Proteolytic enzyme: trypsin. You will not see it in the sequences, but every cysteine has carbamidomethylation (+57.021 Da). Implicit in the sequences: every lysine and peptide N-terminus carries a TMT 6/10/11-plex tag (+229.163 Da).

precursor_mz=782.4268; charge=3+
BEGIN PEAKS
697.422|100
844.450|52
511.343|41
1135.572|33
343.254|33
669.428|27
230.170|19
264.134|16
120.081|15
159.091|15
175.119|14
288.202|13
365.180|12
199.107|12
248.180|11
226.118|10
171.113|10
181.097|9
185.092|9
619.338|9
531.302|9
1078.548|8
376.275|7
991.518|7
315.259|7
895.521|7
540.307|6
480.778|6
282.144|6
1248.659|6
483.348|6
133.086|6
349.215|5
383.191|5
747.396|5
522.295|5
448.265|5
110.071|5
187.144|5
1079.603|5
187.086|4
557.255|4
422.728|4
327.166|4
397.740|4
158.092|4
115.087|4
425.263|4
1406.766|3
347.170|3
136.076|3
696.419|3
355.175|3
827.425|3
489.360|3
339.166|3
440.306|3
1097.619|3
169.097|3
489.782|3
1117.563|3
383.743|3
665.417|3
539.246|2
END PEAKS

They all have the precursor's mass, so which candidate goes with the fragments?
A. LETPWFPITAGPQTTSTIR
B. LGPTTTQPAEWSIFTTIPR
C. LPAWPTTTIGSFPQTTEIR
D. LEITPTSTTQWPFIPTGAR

(C)

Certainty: very high, 99%
Peaks accounted for: 697.422 = b4 | 844.450 = y7 | 511.343 = b3 | 1135.572 = y10 | 343.254 = b1 | 669.428 = a4 | 230.170 = whole tag | 120.081 = imm F | 159.091 = imm W | 175.119 = y1 | 288.202 = y2 | 199.107 = int(PT) | 226.118 = int(PQ) | 171.113 = int(IG) | 181.097 = int(PT-H2O) | 619.338 = y5 | 1078.548 = y9 | 991.518 = y8 | 315.259 = a1 | 895.521 = b6 | 1248.659 = y11 | 483.348 = a3 | 747.396 = y6 | 1079.603 = b8-H2O | 557.255 = int(PQTTE) | 422.728 = y7++ | 327.166 = int(PQT) | 158.092 = y1-NH3 | 355.175 = int(PAW) | 827.425 = y7-NH3 | 440.306 = b2 | 1097.619 = b8 | 169.097 = int(PA) | 1117.563 = y10-H2O